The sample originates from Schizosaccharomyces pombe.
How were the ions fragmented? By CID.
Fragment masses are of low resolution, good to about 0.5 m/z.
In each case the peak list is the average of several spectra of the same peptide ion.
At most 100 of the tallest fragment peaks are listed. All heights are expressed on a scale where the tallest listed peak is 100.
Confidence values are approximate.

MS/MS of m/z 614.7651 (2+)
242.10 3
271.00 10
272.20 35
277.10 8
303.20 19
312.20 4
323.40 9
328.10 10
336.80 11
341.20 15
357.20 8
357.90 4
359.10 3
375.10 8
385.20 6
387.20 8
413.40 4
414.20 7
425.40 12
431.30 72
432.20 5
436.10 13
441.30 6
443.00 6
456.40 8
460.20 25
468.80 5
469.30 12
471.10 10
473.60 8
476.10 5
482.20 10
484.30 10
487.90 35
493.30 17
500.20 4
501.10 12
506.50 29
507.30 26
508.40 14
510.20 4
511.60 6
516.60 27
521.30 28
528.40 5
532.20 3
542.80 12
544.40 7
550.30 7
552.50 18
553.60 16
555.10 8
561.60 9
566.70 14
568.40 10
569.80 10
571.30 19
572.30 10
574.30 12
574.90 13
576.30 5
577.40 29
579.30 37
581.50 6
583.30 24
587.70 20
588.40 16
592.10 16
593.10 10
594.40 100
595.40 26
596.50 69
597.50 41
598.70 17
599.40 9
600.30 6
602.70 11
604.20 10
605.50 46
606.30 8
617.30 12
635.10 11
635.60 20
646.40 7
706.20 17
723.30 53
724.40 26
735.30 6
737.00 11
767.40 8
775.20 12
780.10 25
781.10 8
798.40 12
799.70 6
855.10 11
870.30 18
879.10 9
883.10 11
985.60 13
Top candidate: ENDFEYQQR
P(correct): 99%
Runners-up: nothing close
PTMs: none; Molecular formula: C52H73N15O20; Theoretical neutral mass: 1227.5156 Da; Backbone bonds with an ion: 7 of 8; Order not shown by the fragments: Q8-R9
Fragment ions:
- y(4), 594.40
- y(3), 431.30
- y(5), 723.30
- prec-18^2+, 605.50
- y(5) isotope, 724.40
- y(4) isotope, 595.40
- y(2), 303.20
- y(6), 870.30
- b(3)-18, 341.20
- y(7), 985.60
- b(6), 798.40
- b(5)-18, 617.30
- y(3)-17, 414.20
- y(8)^2+, 550.30
- y(4)-18, 576.30
- y(3) isotope, 432.20
- y(3)-18, 413.40